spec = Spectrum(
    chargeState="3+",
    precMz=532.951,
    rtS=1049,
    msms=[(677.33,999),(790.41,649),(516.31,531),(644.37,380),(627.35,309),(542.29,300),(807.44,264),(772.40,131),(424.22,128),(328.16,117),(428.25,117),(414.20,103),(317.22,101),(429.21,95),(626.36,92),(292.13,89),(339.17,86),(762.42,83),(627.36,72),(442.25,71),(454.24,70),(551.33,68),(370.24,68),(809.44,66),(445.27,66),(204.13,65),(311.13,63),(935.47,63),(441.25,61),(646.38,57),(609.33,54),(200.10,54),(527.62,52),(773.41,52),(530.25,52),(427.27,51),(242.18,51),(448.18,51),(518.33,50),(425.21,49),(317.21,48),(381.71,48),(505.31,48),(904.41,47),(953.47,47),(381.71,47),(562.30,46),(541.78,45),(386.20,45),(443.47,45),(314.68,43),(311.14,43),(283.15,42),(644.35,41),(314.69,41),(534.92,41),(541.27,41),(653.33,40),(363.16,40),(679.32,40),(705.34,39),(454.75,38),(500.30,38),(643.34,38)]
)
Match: FTKGGADLYQAQLKG [very strong]
Modified residues: none
Formula: C72H113N19O22
Calculated monoisotopic mass: 1595.8308 Da
Cleavages seen: 8 of 14
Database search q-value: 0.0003
Species: Mus musculus
Residues the ladder does not order: F1-A6, K14-G15
Peak assignments:
| m/z | ion |
|---|---|
| 204.13 | y2+ |
| 317.22 | y3+ |
| 445.27 | y4+ |
| 516.31 | y5+ |
| 644.37 | y6+ |
| 807.44 | y7+ |
| 562.30 | b6+ |
| 677.33 | b7+ |
| 339.17 | b7++ |
| 790.41 | b8+ |
| 953.47 | b9+ |
| 541.27 | b10++ |
| 427.27 | y4-H2O+ |
| 428.25 | y4-NH3+ |
| 627.35 | y6-NH3+ |
| 772.40 | b8-H2O+ |
| 935.47 | b9-H2O+ |
| 762.42 | a8+ |
| 292.13 | int(YQ) |
| 328.16 | int(QAQ) |
| 370.24 | int(QLK) |
| 441.25 | int(QAQL) |

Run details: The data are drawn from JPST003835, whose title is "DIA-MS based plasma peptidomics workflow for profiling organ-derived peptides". Sample organism: Mus musculus. The sample: material: muscle; extract: endogenous peptide extract. The samples were not digested with a protease. Measured on timsTOF HT.